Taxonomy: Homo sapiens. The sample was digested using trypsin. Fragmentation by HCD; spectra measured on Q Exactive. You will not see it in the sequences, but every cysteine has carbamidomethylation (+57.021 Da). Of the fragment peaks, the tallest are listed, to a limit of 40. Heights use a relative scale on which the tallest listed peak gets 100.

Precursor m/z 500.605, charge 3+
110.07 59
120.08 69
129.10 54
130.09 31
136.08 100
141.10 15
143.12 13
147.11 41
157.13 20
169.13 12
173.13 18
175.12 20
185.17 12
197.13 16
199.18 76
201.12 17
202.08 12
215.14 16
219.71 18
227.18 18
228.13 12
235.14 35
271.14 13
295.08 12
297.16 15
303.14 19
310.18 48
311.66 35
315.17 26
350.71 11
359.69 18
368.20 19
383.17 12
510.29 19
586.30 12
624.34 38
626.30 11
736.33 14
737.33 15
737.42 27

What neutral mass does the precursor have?
Taking the proton mass 1.00728 off the m/z and then multiplying by 3 gives 1498.793 Da.

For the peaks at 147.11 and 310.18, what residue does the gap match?
With a residue mass of 163.06, tyrosine (Y) matches the gap of 163.07.

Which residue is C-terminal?
Lysine, symbol K.

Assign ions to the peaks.
y1+ +K 147.11
y2+ +Y 310.18
y4+ +SL 510.29
y5+ +N 624.34
y6+ +I 737.42
b2+ +M(ox)M(ox) 295.08
y1-H2O+ 129.10
y1-NH3+ 130.09
b4-CH4SO+ 586.30
internal INS-H2O 297.16
internal INS 315.17
Y immonium 136.08

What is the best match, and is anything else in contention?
{"M(ox)M(ox)K(gg)LIINSLYK": "confident, 99%"}

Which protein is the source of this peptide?
Endoplasmin (HSP90B1, P14625), residues 85 to 95.

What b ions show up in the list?
b2.

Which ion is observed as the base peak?
Assignment for m/z 136.08: Y immonium, i.e. the immonium ion of tyrosine.